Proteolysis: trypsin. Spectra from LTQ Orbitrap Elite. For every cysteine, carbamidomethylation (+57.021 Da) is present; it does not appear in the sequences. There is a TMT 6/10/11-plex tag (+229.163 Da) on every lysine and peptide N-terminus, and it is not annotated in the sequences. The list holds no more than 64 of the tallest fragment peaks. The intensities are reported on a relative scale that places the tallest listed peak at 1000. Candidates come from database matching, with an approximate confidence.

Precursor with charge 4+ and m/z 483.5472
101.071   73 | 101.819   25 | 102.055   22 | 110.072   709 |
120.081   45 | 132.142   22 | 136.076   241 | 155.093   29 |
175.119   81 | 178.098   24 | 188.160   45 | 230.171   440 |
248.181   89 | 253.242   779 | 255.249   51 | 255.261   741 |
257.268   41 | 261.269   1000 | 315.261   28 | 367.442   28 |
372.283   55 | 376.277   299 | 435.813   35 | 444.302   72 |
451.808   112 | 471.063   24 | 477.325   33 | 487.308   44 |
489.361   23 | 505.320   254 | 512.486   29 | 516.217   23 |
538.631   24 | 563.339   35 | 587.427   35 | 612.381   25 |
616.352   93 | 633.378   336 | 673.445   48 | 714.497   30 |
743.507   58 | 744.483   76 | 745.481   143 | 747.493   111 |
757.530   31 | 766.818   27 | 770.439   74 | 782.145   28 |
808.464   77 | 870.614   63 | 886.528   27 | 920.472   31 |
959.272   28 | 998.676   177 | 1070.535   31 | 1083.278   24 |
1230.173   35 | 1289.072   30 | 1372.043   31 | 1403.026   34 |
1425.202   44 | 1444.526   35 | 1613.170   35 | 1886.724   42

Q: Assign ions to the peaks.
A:
m/z 376.28: y1+
m/z 505.32: y2+
m/z 633.38: y3+
m/z 770.44: y4+
m/z 587.43: b1+
m/z 757.53: b3+
m/z 870.61: b4+
m/z 435.81: b4++
m/z 998.68: b5+
m/z 487.31: y2-H2O+
m/z 616.35: y3-NH3+
m/z 101.07: immonium Q
m/z 102.06: immonium E
m/z 110.07: immonium H
m/z 136.08: immonium Y
m/z 230.17: cleaved tag

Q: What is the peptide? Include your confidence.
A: KLGIQYHQEK 0.99

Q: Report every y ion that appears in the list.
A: y1, y2, y3 and y4.

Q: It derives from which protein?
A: Trichohyalin-plectin-homology domain-containing protein (MGAL_10B032297, A0A8B6CA14), residues 240 to 249.

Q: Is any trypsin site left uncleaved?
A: 1, namely after K1.